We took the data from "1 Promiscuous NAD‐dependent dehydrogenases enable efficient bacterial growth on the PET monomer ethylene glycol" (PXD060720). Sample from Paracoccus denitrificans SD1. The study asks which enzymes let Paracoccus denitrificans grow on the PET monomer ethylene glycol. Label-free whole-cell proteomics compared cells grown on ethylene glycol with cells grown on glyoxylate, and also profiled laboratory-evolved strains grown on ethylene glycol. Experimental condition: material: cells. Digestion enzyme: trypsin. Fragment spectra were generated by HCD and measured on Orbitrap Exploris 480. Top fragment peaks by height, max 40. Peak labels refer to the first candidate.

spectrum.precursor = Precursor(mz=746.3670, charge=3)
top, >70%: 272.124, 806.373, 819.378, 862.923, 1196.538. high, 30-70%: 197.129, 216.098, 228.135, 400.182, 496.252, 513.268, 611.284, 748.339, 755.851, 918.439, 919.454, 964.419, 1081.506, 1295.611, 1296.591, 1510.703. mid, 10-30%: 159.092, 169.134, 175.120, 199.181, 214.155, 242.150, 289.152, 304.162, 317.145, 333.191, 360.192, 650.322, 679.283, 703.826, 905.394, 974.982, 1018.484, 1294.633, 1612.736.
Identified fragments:
y9: 1196.538
y14++: 862.923
y13++: 806.373
y6: 819.378
b3: 272.124
y10: 1295.611
internal-VQ: 228.135
y8: 1081.506
y12++: 755.851
y5: 748.339
b4: 400.182
y7: 918.439
y15++: 919.454
y12: 1510.703
y3: 496.252
internal-SQ: 216.098
b5: 513.268
y4: 611.284
y11-NH3++: 703.826
internal-QI: 242.150
y16-NH3++: 974.982
internal-QI-CO: 214.155
y2: 333.191
Imm-W: 159.092
internal-TSQ: 317.145
Likeliest peptide: GDVQILTSQVDYVAHDYWK [0.99]
PTMs: none; Molecular formula: C102H149N25O32; Theoretical neutral mass: 2236.0800 Da; Cleavages seen: 14 of 18; Protein match: Substrate-binding region of ABC-type glycine betaine transport system (Pden_4749, A1BBB6); Residues: 74-92; Species: Paracoccus denitrificans; Neutral mass: 2236.079 Da; Stretches of unproven order: G1-V3, S8-Q9, W18-K19